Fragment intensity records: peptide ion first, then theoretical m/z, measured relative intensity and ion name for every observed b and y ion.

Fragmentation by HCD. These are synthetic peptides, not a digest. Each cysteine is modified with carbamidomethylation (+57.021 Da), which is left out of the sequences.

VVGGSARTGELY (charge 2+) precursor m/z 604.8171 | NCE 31
182.081 <15%> y(1)
199.144 <30%> b(2)
256.166 <3%> b(3)
295.165 <6%> y(2)
627.357 <1%> b(7)
738.378 <2%> y(6)
809.415 <3%> y(7)
896.447 <4%> y(8)
914.469 <11%> b(10)
953.469 <7%> y(9)
1010.490 <100%> y(10)
1027.553 <4%> b(11)
1109.559 <8%> y(11)

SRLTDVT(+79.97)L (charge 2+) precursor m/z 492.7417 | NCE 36
132.102 <9%> y(1)
244.140 <4%> b(2)
287.153 <2%> b(5)^2
357.224 <2%> b(3)
458.272 <4%> b(4)
573.299 <100%> b(5)
672.367 <18%> b(6)

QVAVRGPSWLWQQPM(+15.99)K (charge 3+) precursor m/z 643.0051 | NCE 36
147.113 <21%> y(1)
228.134 <8%> b(2)
294.148 <14%> y(2)
299.171 <4%> b(3)
391.201 <100%> y(3)
519.260 <3%> y(4)
647.318 <12%> y(5)
704.878 <3%> b(12)^2
795.447 <11%> b(8)
817.434 <3%> b(14)^2
833.397 <34%> y(6)
850.440 <12%> y(14)^2
946.482 <8%> y(7)
981.526 <10%> b(9)
1094.611 <8%> b(10)

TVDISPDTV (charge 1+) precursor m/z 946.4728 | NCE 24
201.123 <3%> b(2)
316.150 <11%> b(3)
429.234 <4%> b(4)
431.214 <100%> y(4)
516.266 <18%> b(5)
518.246 <47%> y(5)
613.319 <4%> b(6)
631.330 <4%> y(6)
728.346 <6%> b(7)
746.357 <8%> y(7)
829.394 <13%> b(8)

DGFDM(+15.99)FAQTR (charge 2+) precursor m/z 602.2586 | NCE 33
173.056 <10%> b(2)
175.119 <18%> y(1)
276.167 <34%> y(2)
320.124 <15%> b(3)
385.187 <6%> y(6)^2
404.225 <48%> y(3)
435.151 <14%> b(4)
442.700 <4%> y(7)^2
475.262 <83%> y(4)
516.234 <5%> y(8)^2
582.186 <4%> b(5)
622.331 <100%> y(5)
729.255 <1%> b(6)
769.366 <28%> y(6)
884.393 <46%> y(7)
1031.462 <2%> y(8)

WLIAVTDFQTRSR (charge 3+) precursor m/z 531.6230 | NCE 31
175.119 <3%> y(1)
300.171 <15%> b(2)
397.717 <15%> y(6)^2
413.255 <2%> b(3)
455.230 <2%> y(7)^2
505.754 <8%> y(8)^2
555.289 <14%> y(9)^2
590.807 <50%> y(10)^2
647.358 <100%> y(5)
703.891 <30%> y(12)^2

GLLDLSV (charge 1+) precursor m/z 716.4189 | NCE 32
118.086 <2%> y(1)
171.113 <45%> b(2)
205.118 <32%> y(2)
284.197 <28%> b(3)
318.202 <5%> y(3)
399.224 <100%> b(4)
433.229 <3%> y(4)
512.308 <20%> b(5)
546.313 <3%> y(5)
599.340 <9%> b(6)

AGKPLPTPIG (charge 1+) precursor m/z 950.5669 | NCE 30
257.161 <11%> b(3)
286.176 <100%> y(3)
354.214 <18%> b(4)
387.224 <9%> y(4)
467.298 <95%> b(5)
484.277 <80%> y(5)
564.350 <6%> b(6)
597.361 <6%> y(6)
665.398 <53%> b(7)
694.413 <59%> y(7)
822.508 <13%> y(8)
875.535 <13%> b(9)

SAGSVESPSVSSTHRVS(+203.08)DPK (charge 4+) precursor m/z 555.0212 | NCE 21
159.076 <34%> b(2)
216.098 <8%> b(3)
244.166 <100%> y(2)
303.130 <7%> b(4)
402.198 <7%> b(5)
531.241 <2%> b(6)
533.937 <11%> y(13)^3
562.948 <5%> y(14)^3
605.962 <9%> y(15)^3
638.985 <11%> y(16)^3
658.640 <47%> b(18)^3
658.826 <13%> y(10)^2
667.996 <4%> y(17)^3
687.003 <41%> y(18)^3
708.360 <8%> y(11)^2
751.876 <5%> y(12)^2
800.402 <16%> y(13)^2
843.918 <11%> y(14)^2
908.440 <38%> y(15)^2
929.943 <2%> b(17)^2